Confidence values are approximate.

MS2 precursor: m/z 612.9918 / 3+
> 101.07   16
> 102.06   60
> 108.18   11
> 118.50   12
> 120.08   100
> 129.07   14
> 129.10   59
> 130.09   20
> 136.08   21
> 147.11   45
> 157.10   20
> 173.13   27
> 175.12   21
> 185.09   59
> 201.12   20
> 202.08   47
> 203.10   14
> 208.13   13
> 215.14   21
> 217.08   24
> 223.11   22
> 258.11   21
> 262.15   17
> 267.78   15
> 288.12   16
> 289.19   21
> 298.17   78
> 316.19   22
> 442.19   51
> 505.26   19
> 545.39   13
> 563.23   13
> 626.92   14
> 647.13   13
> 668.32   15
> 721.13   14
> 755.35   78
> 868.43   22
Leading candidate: TTLLPSGAEVLSYSEAAK
Posterior probability: 0.90
Mods: none; Matched intensity: 59%; Backbone bonds with an ion: 8 of 17; Observed mass: 1835.954 Da
Interpreted peaks: 147.11 = y1; 289.19 = y3; 505.26 = y5; 668.32 = y6; 755.35 = y7; 868.43 = y8; 203.10 = b2; 316.19 = b3; 129.10 = y1-H2O; 130.09 = y1-NH3; 201.12 = y2-NH3; 185.09 = b2-H2O; 298.17 = b3-H2O; 258.11 = int(GAE); 288.12 = int(SEA); 442.19 = int(PSGAE); 102.06 = immonium E; 136.08 = immonium Y

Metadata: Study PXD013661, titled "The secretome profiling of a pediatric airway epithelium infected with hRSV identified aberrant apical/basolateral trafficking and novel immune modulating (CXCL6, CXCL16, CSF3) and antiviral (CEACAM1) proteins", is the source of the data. Source species: Homo sapiens. The proteins underwent trypsin digestion. The instrument in this experiment was Q Exactive; ions were fragmented by HCD.